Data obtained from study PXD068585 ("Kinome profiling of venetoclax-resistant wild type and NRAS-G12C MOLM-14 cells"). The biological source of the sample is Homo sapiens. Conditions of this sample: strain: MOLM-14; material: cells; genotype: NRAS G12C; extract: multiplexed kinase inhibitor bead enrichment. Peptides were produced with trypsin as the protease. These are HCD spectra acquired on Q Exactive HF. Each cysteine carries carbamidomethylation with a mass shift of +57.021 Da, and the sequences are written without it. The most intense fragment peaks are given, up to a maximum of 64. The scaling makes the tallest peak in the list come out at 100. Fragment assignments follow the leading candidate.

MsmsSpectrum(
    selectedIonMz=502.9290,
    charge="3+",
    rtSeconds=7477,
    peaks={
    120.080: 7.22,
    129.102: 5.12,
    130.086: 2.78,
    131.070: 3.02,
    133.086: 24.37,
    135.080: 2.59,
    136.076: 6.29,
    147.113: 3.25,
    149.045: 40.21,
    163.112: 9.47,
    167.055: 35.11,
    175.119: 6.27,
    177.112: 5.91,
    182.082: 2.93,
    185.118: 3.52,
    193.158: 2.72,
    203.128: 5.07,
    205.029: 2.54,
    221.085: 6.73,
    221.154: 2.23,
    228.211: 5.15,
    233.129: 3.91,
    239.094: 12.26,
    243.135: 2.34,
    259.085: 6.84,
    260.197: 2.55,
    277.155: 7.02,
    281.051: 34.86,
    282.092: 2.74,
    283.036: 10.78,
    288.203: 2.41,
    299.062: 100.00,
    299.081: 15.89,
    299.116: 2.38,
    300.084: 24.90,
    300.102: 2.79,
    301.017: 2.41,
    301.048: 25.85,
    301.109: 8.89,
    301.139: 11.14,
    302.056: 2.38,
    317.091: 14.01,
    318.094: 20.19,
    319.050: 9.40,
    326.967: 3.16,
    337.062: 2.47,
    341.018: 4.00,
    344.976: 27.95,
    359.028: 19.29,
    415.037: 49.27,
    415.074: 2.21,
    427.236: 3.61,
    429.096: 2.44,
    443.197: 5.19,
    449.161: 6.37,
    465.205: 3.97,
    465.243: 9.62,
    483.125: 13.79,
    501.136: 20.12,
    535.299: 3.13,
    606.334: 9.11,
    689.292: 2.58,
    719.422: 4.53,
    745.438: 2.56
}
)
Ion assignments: Imm-F = 120.080; y1 = 175.119; y4 = 535.299; y5 = 606.334; b7 = 689.292; y6 = 719.422
Putative peptide: CSAAALDVLANVFR
Reliability: 0.90
Runners-up: none
Mods: only the fixed ones; Calculated monoisotopic mass: 1505.7660 Da; Error: -0.6 ppm; Share of listed intensity explained: 5%; Backbone bonds with an ion: 5 of 13; From protein: Transportin-2 (TNPO2, O14787); Organism: Homo sapiens; Observed mass: 1505.765 Da; Order taken from the database: C1-D7, N11-F13